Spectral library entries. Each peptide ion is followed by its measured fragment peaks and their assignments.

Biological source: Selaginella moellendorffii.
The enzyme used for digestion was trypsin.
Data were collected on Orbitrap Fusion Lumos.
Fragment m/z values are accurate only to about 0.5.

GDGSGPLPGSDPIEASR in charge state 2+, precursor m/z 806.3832
-----
(461.31, 12%)
(462.35, 5%)
(514.95, 9%) = y10^2+
(548.41, 7%)
(566.40, 19%) = b7-H2O
(567.33, 5%) = b7-H2O M+1
(572.40, 4%)
(584.46, 12%) = b7
(589.44, 7%)
(620.14, 9%) = y12^2+
(648.53, 8%) = y13^2+
(672.43, 12%) = y6
(673.57, 4%) = y6 M+1
(675.22, 6%)
(692.05, 5%) = y14^2+
(697.24, 20%)
(698.11, 15%)
(702.52, 20%)
(703.51, 11%)
(720.50, 6%)
(728.50, 7%)
(746.52, 11%)
(747.62, 6%)
(751.48, 4%)
(756.55, 5%)
(757.86, 5%)
(765.72, 5%)
(774.28, 8%)
(775.04, 4%)
(781.15, 5%)
(784.13, 4%)
(785.03, 4%)
(787.64, 9%) = y7
(788.71, 17%)
(789.72, 4%)
(793.92, 7%)
(795.63, 4%)
(796.82, 11%)
(797.57, 16%) = precursor-H2O^2+
(845.88, 7%)
(864.70, 15%)
(865.72, 20%)
(866.67, 7%)
(874.57, 6%) = y8
(909.62, 11%)
(910.66, 6%)
(914.69, 4%) = y9-NH3
(932.61, 4%)
(940.66, 8%) = b11
(1022.67, 7%)
(1023.72, 5%)
(1028.69, 100%) = y10
(1029.66, 36%) = y10 M+1
(1030.64, 4%)
(1051.77, 4%)
(1061.77, 4%)
(1062.75, 4%)
(1109.14, 4%)
(1150.80, 11%) = b13
(1151.81, 10%)
(1233.82, 4%)
(1234.85, 5%)
(1238.83, 8%) = y12
(1348.87, 8%)
-----
Conf.: very strong

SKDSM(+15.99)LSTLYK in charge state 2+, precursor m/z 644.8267
-----
(459.10, 12%)
(460.34, 9%)
(471.99, 9%)
(524.45, 9%) = y4
(540.94, 7%)
(544.20, 8%)
(559.35, 8%)
(566.00, 7%)
(571.33, 8%)
(573.09, 10%)
(577.22, 9%)
(586.67, 19%)
(589.31, 14%)
(590.44, 14%)
(591.39, 9%)
(597.55, 8%)
(599.48, 8%)
(600.55, 8%)
(601.38, 14%) = y10^2+
(603.27, 7%)
(604.32, 20%)
(605.70, 8%)
(607.40, 9%)
(609.51, 11%)
(610.57, 12%)
(611.58, 34%) = y5
(613.00, 66%)
(614.30, 20%)
(615.39, 7%)
(617.99, 13%)
(618.89, 7%)
(621.03, 12%)
(623.56, 17%)
(624.46, 18%)
(626.00, 36%)
(627.09, 62%)
(627.76, 27%)
(628.50, 27%)
(629.77, 19%)
(630.72, 16%)
(632.35, 25%)
(633.36, 34%)
(634.70, 49%)
(635.60, 100%) = precursor-H2O^2+
(636.38, 59%)
(637.23, 17%)
(638.04, 9%)
(724.72, 9%)
(731.09, 8%)
(757.58, 10%)
(781.12, 8%)
(788.20, 7%)
(789.35, 10%)
(797.52, 7%)
(827.54, 16%)
(829.66, 18%)
(830.77, 10%)
(958.84, 14%)
(959.63, 15%)
(979.80, 9%)
(1073.81, 25%)
(1074.72, 27%)
(1087.67, 8%)
(1142.84, 10%)
-----
Conf.: very strong